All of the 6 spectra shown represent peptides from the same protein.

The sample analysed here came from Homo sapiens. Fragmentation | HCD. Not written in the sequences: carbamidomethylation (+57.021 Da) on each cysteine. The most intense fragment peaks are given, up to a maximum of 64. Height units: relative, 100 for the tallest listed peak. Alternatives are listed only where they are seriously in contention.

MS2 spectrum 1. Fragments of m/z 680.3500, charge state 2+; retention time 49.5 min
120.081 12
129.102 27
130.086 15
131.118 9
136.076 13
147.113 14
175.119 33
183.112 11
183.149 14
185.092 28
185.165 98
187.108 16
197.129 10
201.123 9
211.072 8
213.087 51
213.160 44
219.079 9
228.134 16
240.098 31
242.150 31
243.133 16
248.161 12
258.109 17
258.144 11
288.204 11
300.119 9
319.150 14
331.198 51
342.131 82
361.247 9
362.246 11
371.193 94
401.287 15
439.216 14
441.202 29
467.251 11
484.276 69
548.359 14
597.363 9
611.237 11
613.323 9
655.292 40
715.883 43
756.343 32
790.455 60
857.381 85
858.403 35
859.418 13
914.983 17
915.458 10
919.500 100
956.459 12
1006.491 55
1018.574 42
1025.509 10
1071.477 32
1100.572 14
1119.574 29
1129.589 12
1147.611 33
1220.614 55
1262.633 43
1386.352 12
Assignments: y(1) +R 175.12, y(2) +L 288.20, y(3) +I 401.29, y(4) +F 548.36, y(6) +NQ 790.46, y(7) +E 919.50, y(8) +V 1018.57, y(9) +E 1147.61, y(10) +D 1262.63, b(2) +PD 213.09, b(3) +E 342.13, b(4) +V 441.20, y(9)-H2O 1129.59, a(2) 185.09, Imm-F 120.08
Sequences that fit:
#1 PDEVENQFILR [very high, 99%]

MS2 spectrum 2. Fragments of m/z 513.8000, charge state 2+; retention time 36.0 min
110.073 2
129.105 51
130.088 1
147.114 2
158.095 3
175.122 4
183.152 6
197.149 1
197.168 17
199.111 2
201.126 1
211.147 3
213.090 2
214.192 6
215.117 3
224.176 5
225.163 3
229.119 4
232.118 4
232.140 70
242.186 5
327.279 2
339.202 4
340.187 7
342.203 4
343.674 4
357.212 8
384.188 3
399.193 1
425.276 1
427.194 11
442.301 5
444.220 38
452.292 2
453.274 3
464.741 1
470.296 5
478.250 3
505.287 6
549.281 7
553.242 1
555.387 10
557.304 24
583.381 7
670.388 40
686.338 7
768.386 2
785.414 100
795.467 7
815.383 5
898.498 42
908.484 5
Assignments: y(2) +GR 232.14, y(4) +PD 444.22, y(5) +L 557.30, y(6) +L 670.39, y(7) +D 785.41, y(8) +I 898.50, b(2) +KI 242.19, b(3) +D 357.21, b(4) +L 470.30, b(5) +L 583.38, b(7) +PD 795.47, y(4)-NH3 427.19, y(7)-NH3 768.39, b(2)-H2O 224.18, b(2)-NH3 225.16, b(3)-H2O 339.20, b(3)-NH3 340.19, b(4)-NH3 453.27, a(2) 214.19, a(4) 442.30, a(5) 555.39, parent-NH3++ 505.29, internal ID 229.12, internal IDL 342.20
Sequences that fit:
#1 KIDLLPDGR [very high, 99%]

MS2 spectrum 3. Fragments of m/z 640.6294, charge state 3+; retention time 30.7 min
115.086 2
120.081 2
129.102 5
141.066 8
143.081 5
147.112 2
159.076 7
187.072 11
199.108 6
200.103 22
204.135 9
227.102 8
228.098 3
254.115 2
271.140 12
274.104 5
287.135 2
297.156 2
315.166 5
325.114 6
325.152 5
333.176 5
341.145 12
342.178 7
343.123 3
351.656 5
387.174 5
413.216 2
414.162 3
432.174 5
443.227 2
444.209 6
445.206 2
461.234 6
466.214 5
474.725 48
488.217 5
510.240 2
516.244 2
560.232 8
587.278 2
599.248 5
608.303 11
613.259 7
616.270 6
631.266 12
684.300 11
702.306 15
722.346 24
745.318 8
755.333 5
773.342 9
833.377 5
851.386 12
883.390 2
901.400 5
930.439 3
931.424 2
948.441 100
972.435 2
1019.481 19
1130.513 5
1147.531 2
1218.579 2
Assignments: y(1) +K 147.11, y(2) +G 204.14, y(3) +E 333.18, y(4) +Q 461.23, y(5) +F 608.30, y(6) +N 722.35, y(7) +E 851.39, y(8) +P 948.44, y(8)++ 474.73, y(9) +A 1019.48, y(9)++ 510.24, y(10) +Q 1147.53, y(11) +A 1218.58, b(2) +AD 187.07, b(3) +S 274.10, b(5) +SA 432.17, b(6) +Q 560.23, b(7) +A 631.27, b(8) +A 702.31, b(9) +A 773.34, b(10) +Q 901.40, b(11) +A 972.44, y(1)-H2O 129.10, y(3)-H2O 315.17, y(4)-H2O 443.23, y(4)-NH3 444.21, y(7)-H2O 833.38, y(8)-H2O 930.44, y(8)-NH3 931.42, y(8)-NH3++ 466.21, y(10)-NH3 1130.51, b(4)-H2O 343.12, b(5)-H2O 414.16, b(7)-H2O 613.26, b(8)-H2O 684.30, b(9)-H2O 755.33, b(10)-H2O 883.39, a(2) 159.08, internal AA-CO 115.09, internal AA 143.08, internal PE-CO 199.11, internal AQ 200.10, internal PE 227.10, internal AQA 271.14, internal SAQ 287.14, internal QAP 297.16, internal PEN 341.15, internal AQAA 342.18, internal PENF 488.22, internal PENFQ 616.27, internal PENFQE 745.32, Imm-F 120.08
Sequences that fit:
#1 ADSSAQAAAQAPENFQEGK [very high, 99%]

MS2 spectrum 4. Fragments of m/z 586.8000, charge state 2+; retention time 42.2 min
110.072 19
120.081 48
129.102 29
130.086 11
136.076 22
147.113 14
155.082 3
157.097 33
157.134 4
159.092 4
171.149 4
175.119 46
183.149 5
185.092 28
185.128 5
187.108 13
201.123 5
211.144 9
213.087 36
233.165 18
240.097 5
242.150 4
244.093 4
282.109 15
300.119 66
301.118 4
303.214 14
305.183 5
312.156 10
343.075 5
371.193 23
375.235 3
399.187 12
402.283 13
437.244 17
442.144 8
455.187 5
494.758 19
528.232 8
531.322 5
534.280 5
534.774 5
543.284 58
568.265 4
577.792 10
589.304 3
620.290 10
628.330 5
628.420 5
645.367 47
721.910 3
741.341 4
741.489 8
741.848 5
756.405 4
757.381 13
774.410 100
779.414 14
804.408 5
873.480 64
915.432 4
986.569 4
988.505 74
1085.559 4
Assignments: y(1) +R 175.12, y(2) +K 303.21, y(3) +V 402.28, y(4) +E 531.32, y(5) +N 645.37, y(6) +E 774.41, y(7) +V 873.48, y(7)++ 437.24, y(8) +D 988.51, y(8)++ 494.76, y(9) +P 1085.56, y(9)++ 543.28, b(2) +SP 185.09, b(3) +D 300.12, b(4) +V 399.19, b(5) +E 528.23, y(6)-H2O 756.41, y(6)-NH3 757.38, y(9)-H2O++ 534.28, y(9)-NH3++ 534.77, b(3)-H2O 282.11, a(2) 157.10, a(4) 371.19, parent-H2O++ 577.79, internal PD 213.09, internal EN 244.09, internal PDV 312.16
Sequences that fit:
#1 SPDVENEVKR [very high, 99%]

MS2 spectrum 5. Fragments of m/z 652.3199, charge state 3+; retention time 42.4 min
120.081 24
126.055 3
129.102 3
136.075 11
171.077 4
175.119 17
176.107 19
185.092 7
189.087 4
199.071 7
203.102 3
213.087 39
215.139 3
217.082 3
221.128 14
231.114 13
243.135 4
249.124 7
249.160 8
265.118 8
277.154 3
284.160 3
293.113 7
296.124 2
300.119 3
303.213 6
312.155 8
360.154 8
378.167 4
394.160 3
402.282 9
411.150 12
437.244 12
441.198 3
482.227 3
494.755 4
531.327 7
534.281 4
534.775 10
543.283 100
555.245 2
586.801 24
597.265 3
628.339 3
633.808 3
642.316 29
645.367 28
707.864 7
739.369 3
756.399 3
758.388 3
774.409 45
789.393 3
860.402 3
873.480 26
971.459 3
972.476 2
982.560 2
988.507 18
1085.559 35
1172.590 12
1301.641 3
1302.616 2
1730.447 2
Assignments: y(1) +R 175.12, y(2) +K 303.21, y(3) +V 402.28, y(4) +E 531.33, y(5) +N 645.37, y(6) +E 774.41, y(7) +V 873.48, y(7)++ 437.24, y(8) +D 988.51, y(8)++ 494.76, y(9) +P 1085.56, y(9)++ 543.28, y(10) +S 1172.59, y(10)++ 586.80, y(11) +E 1301.64, y(12)++ +I 707.86, y(13)++ +Y 789.39, b(2) +FT 249.12, b(3) +E 378.17, y(5)-NH3 628.34, y(6)-H2O 756.40, y(9)-H2O++ 534.28, y(9)-NH3++ 534.78, y(11)-H2O++ 642.32, b(2)-H2O 231.11, b(3)-H2O 360.15, a(2) 221.13, internal SP 185.09, internal ES-CO 189.09, internal ES-H2O 199.07, internal PD 213.09, internal IE-CO 215.14, internal ES 217.08, internal IE 243.14, internal YI-CO 249.16, internal EY-CO 265.12, internal YI 277.15, internal EY 293.11, internal SPD 300.12, internal PDV 312.16, internal TEY 394.16, internal PDVE 441.20, internal PDVEN 555.25, Imm-F 120.08, Imm-Y 136.08
Sequences that fit:
#1 FTEYIESPDVENEVKR [very high, 99%]

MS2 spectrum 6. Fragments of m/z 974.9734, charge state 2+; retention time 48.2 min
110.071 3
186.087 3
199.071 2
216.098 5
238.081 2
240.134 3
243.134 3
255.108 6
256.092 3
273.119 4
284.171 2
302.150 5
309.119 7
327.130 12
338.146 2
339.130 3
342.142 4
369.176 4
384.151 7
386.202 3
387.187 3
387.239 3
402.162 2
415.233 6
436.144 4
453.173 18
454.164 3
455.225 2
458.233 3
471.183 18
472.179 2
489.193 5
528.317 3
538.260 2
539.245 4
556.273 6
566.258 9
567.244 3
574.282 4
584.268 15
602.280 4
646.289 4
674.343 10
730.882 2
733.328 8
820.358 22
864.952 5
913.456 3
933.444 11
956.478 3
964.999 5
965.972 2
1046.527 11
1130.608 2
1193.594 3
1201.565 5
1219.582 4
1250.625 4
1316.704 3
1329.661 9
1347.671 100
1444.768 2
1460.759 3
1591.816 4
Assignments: y(2) +HK 284.17, y(4) +SS 458.23, y(6) +GM 646.29, y(7) +S 733.33, y(8) +S 820.36, y(9) +I 933.44, y(10) +L 1046.53, y(11) +F 1193.59, y(12) +G 1250.63, y(13) +P 1347.67, y(13)++ 674.34, y(14) +I 1460.76, y(14)++ 730.88, b(4) 402.16, b(5) +S 489.19, b(6) +I 602.28, y(13)-H2O 1329.66, b(2)-H2O 199.07, b(3)-H2O 327.13, b(4)-H2O 384.15, b(5)-H2O 471.18, b(6)-H2O 584.27, a(6) 574.28, parent-H2O++ 965.97, internal QG 186.09, internal SQ 216.10, internal SQG-H2O 255.11, internal SQG 273.12, internal PGF 302.15, internal QGSI 386.20, internal IPGF 415.23, internal PGFLI 528.32, Imm-H 110.07
Sequences that fit:
#1 ESQGSIPGFLISSGMSSHK [very high, 99%]

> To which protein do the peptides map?
Transcription initiation factor TFIID subunit 7-like (TAF7L, Q5H9L4).

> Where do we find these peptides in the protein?
ADSSAQAAAQAPENFQEGK (67-85), PDEVENQFILR (95-105), KIDLLPDGR (130-138), FTEYIESPDVENEVKR (252-267), SPDVENEVKR (258-267), ESQGSIPGFLISSGMSSHK (292-310).

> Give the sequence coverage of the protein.
The peptides cover 74 of the 462 residues, i.e. 16%.